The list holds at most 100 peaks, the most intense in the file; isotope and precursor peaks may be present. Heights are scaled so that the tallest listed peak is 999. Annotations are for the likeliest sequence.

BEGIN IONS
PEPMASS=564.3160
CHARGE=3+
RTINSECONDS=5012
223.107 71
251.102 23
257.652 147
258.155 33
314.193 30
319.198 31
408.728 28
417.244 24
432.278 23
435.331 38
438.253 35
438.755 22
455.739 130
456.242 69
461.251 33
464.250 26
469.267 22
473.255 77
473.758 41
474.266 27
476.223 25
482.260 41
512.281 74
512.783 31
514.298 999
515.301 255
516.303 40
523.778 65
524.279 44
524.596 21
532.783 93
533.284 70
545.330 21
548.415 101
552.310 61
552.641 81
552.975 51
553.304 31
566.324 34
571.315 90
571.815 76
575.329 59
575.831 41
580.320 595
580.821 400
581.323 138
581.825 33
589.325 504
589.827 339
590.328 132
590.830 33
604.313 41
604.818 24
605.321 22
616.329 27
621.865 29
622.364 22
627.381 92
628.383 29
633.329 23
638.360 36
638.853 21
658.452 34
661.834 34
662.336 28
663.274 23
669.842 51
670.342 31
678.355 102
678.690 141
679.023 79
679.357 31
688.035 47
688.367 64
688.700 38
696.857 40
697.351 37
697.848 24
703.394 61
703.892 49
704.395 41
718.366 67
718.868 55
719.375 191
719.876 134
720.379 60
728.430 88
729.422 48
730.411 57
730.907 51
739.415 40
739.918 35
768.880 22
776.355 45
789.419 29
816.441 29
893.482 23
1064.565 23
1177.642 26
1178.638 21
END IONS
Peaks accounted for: y4^2 257.652, y4^2 isotope 258.155, y5^2 314.193, b8^2 408.728, y3 417.244, y7^2 438.253, y7^2 isotope 438.755, b9-18^2 473.255, b9-18^2 isotope 473.758, b9^2 482.260, y4 514.298, y4 isotope 515.301, y4 2nd isotope 516.303, b10-18^2 523.778, b10-18^2 isotope 524.279, b10^2 532.783, b10^2 isotope 533.284, b11-18^2 580.320, b11-18^2 isotope 580.821, b11-18^2 2nd isotope 581.323, b11-18^2 3rd isotope 581.825, b11^2 589.325, b11^2 isotope 589.827, b11^2 2nd isotope 590.328, b11^2 3rd isotope 590.830, b6 616.329, y5 627.381, y5 isotope 628.383, y6 728.430, b8 816.441, b10 1064.565, b11 1177.642, b11 isotope 1178.638
Ranked matches:
- KDTLGTLSFTIPLER [99%]
Modifications: none | Formula: C76H127N19O24 | Monoisotopic mass: 1689.9301 Da | Precursor mass error: -2.3 ppm | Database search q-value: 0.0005 | Stretches of unproven order: K1-T6, L7-S8, L13-R15

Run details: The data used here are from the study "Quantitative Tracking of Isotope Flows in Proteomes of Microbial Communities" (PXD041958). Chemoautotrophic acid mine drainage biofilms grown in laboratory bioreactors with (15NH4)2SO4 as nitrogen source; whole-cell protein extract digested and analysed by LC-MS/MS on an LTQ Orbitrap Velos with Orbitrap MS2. Sample conditions: organism: acid mine drainage microbial community; material: biofilm; time: time point 0; setting: laboratory bioreactor, 40 °C, aerobic. Protease: trypsin. Run on LTQ Orbitrap Velos, fragmented with CID.